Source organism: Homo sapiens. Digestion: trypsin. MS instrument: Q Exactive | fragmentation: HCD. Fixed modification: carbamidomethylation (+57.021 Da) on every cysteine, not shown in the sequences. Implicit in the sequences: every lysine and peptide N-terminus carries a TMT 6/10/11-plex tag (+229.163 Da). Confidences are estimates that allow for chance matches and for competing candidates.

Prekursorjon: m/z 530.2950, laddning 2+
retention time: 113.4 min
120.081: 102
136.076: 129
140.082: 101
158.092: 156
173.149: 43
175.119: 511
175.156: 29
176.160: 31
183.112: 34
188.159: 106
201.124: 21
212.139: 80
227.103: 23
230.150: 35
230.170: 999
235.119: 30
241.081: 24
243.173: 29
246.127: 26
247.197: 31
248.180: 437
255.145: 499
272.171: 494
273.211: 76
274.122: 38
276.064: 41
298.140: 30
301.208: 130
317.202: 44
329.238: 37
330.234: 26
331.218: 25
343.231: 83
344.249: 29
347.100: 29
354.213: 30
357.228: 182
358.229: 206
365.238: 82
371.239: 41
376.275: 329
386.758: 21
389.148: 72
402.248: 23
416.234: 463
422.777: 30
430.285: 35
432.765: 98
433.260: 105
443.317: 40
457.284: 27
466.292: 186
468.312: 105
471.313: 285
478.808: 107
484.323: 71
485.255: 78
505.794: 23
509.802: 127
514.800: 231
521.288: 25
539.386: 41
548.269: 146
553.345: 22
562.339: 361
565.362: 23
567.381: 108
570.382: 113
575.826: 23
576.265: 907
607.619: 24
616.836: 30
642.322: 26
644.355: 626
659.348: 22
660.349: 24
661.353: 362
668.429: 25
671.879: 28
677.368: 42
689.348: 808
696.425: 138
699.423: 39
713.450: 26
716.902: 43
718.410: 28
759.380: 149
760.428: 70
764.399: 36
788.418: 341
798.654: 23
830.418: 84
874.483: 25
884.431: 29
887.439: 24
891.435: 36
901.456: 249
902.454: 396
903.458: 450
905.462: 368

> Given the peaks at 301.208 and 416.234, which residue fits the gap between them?
The interval measures 115.026 and matches aspartate (D), residue mass 115.027.

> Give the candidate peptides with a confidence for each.
- ADCLVPR | firm

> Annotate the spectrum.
{"cleaved tag": 230.17, "b3": 576.27, "b4": 689.35, "y5": 644.36, "y1": 175.12, "y2-NH3": 255.15, "y2": 272.17, "b2": 416.23, "a4": 661.35, "b5": 788.42, "y1-NH3": 158.09, "y6": 759.38, "a3": 548.27, "b1": 301.21, "a1": 273.21, "int. DCL": 389.15, "y4": 484.32, "y3": 371.24, "y3-NH3": 354.21, "precursor-H2O²⁺": 521.29}

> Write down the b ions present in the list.
b1, b2, b3, b4 and b5.

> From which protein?
Inositol 1,4,5-trisphosphate-gated calcium channel ITPR2 (ITPR2, Q14571), residues 377 to 383.

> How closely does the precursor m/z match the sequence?
Error +0.8 ppm vs. calculated m/z 530.2946.